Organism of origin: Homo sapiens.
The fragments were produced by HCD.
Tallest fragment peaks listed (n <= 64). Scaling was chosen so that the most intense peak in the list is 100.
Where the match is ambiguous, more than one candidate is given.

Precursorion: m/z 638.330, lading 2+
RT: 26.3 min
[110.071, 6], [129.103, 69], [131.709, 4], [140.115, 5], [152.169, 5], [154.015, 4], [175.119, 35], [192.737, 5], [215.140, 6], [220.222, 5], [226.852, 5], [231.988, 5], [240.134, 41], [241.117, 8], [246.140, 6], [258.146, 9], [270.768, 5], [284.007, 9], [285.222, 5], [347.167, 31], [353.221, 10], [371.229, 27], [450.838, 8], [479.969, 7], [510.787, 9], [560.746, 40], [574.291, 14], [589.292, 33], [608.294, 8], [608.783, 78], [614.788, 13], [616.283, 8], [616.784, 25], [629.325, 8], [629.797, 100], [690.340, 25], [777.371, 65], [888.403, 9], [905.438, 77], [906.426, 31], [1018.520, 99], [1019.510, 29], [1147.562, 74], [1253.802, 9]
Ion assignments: 175.119 = y1; 347.167 = y3; 589.292 = y5; 690.340 = y6; 777.371 = y7; 905.438 = y8; 1018.520 = y9; 1147.562 = y10; 574.291 = y10 2+; 258.146 = b2; 371.229 = b3; 888.403 = y8-NH3; 240.134 = b2-H2O; 241.117 = b2-NH3; 353.221 = b3-H2O; 629.325 = parent-H2O 2+; 215.140 = internal TL
Peptide: KEIQSTLEGDR
Conf.: probable, 90%
Modifications: none | Elemental formula: C52H90N16O21 | Theoretical neutral mass: 1274.6466 Da | Intensity explained: 53% | Bond coverage: 8 of 10